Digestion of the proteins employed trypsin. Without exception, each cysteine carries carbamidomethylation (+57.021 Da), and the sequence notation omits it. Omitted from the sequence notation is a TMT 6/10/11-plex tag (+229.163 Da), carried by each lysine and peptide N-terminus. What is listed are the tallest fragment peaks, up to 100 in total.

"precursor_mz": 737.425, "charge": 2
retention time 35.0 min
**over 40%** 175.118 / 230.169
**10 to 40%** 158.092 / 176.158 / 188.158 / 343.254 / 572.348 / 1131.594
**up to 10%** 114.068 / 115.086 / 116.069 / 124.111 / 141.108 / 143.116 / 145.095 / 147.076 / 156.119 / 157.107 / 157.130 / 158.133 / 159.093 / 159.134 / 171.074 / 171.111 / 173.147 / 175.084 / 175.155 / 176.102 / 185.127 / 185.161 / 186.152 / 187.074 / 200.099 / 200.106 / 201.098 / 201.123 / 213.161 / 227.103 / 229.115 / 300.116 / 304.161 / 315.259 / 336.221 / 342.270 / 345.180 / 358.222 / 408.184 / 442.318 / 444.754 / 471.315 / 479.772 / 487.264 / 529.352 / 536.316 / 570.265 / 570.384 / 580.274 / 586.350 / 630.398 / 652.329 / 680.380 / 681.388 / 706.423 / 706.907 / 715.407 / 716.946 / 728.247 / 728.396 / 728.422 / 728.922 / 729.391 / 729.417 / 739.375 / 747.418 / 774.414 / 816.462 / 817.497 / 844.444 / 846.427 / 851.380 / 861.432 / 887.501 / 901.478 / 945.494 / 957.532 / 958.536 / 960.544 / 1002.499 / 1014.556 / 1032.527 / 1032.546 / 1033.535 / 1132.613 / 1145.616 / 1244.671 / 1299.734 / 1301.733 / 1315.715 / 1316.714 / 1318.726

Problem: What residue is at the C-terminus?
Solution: Residue: arginine (R).

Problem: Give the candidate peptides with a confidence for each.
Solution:
#1 IVSTEGAALVER - very strong, 99%

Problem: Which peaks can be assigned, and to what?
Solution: tag ion = 230.169, y1 = 175.118, y11 = 1131.594, y1-NH3 = 158.092, b1 = 343.254, y7 = 715.407, a1 = 315.259, b7 = 887.501, b8 = 958.536, y10 iso1 = 1033.535, y10 = 1032.527, b3 = 529.352, b2 = 442.318, y1-H2O = 157.107, y1-NH3 iso1 = 159.093, b6 = 816.462, y9 = 945.494, y2 = 304.161, precursor-H2O++ = 728.422, b11 = 1299.734, b4 = 630.398, y8 = 844.444

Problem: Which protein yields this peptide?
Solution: Uncharacterized protein (HaLaN_12117, A0A699ZJC3, Haematococcus lacustris), residues 7 to 18.

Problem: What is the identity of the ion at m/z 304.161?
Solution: At m/z 304.161 the ion is y2, which denotes the last 2 residues (ER), charge 1+.